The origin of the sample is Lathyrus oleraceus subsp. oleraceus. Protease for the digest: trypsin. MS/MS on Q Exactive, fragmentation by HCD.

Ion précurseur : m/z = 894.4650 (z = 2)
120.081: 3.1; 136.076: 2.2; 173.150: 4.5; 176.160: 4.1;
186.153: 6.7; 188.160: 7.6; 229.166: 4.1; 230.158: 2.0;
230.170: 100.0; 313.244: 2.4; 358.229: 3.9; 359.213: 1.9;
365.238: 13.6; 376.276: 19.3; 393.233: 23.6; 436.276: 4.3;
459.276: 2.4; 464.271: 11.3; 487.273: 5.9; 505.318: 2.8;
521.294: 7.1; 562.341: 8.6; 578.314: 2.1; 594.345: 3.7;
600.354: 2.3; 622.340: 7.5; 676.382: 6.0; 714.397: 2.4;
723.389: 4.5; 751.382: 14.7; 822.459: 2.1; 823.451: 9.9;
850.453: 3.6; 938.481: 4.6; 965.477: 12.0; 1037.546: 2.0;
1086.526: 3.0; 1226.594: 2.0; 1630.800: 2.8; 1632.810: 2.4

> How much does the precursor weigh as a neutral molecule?
Subtract 1.00728 from the m/z and multiply the result by 2: 1786.915 Da.

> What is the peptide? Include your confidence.
  (tmt)-YAGTEVDFNGEK(tmt) - confident

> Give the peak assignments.
120.081 → F immonium
136.076 → Y immonium
230.170 → cleaved tag
365.238 → a1+
376.276 → y1+
393.233 → b1+
436.276 → a2+
464.271 → b2+
505.318 → y2+
521.294 → b3+
562.341 → y3+
594.345 → a4+
622.340 → b4+
676.382 → y4+
723.389 → a5+
751.382 → b5+
822.459 → a6+
823.451 → y5+
850.453 → b6+
938.481 → y6+
965.477 → b7+
1037.546 → y7+
1226.594 → b9+

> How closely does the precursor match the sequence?
Using the theoretical m/z of 894.4644, one obtains an error of +0.6 ppm.

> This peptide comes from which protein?
20 kDa chaperonin, chloroplastic (KIW84_013778, A0A9D5GY82, Pisum sativum), residues 129 to 140.

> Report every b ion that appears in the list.
b1, b2, b3, b4, b5, b6, b7 and b9.

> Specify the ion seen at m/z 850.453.
The peak at m/z 850.453 is assigned to b6+, which represents the first 6 residues (YAGTEV), charge 1+.